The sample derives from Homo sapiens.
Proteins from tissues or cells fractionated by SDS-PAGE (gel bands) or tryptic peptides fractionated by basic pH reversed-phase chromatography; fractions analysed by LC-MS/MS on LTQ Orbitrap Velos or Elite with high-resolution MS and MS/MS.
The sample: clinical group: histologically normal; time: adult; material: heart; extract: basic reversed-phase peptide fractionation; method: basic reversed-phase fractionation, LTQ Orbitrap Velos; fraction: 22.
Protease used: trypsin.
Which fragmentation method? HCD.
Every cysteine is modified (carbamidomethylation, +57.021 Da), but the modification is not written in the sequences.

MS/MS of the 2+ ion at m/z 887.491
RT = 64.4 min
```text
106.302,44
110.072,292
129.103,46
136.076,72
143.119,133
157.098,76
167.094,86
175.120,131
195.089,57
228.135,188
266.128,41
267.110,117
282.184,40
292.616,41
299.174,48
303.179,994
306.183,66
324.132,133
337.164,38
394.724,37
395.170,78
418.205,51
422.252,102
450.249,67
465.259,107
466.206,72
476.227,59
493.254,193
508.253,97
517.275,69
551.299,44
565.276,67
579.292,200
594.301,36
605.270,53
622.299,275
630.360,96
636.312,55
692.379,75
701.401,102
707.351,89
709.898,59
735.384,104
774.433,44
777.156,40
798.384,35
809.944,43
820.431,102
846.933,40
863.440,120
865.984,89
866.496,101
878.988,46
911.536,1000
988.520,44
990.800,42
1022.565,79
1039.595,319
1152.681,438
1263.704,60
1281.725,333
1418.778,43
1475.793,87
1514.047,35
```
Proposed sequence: [+43.0058]-LAAGHELQPLAIVDQR
Estimated confidence: almost certain, 99%
Modifications: carbamylation on the N-terminus; Formula: C77H128N24O24; Theoretical neutral mass: 1772.9533 Da; Stretches of unproven order: P9-L10
Annotation:
m/z 110.072: H immonium
m/z 129.103: a1
m/z 157.098: b1
m/z 167.094: int(GH-CO)
m/z 175.120: y1
m/z 195.089: int(GH)
m/z 228.135: b2
m/z 266.128: int(AGH)
m/z 267.110: int(HE)
m/z 282.184: int(PLA)
m/z 299.174: b3
m/z 303.179: y2
m/z 324.132: int(GHE)
m/z 337.164: int(AAGH)
m/z 395.170: int(AGHE)
m/z 418.205: y3
m/z 465.259: a5
m/z 493.254: b5
m/z 508.253: int(HELQ)
m/z 517.275: y4
m/z 594.301: a6
m/z 622.299: b6
m/z 630.360: y5
m/z 701.401: y6
m/z 709.898: y12++
m/z 735.384: b7
m/z 863.440: b8
m/z 911.536: y8
m/z 1022.565: y9-NH3
m/z 1039.595: y9
m/z 1152.681: y10
m/z 1263.704: y11-H2O
m/z 1281.725: y11
m/z 1418.778: y12
m/z 1475.793: y13